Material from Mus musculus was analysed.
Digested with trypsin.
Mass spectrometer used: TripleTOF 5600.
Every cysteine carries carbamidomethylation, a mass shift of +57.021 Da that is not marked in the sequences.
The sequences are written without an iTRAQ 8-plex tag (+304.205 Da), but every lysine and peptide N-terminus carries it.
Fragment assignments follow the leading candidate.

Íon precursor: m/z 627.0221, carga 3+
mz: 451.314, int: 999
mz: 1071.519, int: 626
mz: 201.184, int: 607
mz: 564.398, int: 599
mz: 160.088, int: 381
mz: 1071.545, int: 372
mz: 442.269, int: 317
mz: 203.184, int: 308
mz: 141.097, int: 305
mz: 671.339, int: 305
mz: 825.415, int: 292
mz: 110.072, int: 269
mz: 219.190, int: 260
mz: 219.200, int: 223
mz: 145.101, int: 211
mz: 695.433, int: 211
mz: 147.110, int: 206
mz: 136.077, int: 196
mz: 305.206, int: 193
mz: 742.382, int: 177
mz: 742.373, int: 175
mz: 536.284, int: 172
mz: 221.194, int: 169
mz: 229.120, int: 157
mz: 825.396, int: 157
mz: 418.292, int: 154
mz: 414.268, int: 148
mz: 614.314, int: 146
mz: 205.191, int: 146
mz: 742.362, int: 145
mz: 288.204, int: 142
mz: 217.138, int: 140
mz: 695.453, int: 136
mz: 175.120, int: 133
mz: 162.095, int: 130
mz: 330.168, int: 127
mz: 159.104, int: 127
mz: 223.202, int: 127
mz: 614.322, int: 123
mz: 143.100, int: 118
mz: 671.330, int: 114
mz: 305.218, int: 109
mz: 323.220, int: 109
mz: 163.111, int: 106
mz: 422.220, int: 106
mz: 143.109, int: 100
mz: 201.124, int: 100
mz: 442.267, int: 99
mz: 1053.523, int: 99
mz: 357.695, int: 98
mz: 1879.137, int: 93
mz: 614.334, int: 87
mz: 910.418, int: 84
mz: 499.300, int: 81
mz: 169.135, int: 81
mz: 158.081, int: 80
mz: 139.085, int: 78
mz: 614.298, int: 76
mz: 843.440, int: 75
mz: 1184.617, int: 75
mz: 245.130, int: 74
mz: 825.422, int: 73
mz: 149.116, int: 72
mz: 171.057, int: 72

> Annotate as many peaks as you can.
m/z 110.07: immonium H
m/z 330.17: int. TLD
m/z 422.22: b6(2+)
m/z 442.27: b1
m/z 451.31: y1
m/z 499.30: b2
m/z 564.40: y2
m/z 614.32: b3
m/z 671.34: b4
m/z 695.43: y3
m/z 742.38: b5
m/z 825.42: b6-H2O
m/z 843.44: b6
m/z 1053.52: b8-H2O
m/z 1071.55: b8
m/z 1184.62: b9

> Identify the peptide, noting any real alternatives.
HGDGATLDIMLK
How sure: 99%
Close rivals: none

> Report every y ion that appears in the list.
y1, y2 and y3.

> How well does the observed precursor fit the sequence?
A theoretical m/z of 627.0238 puts the error at -2.6 ppm.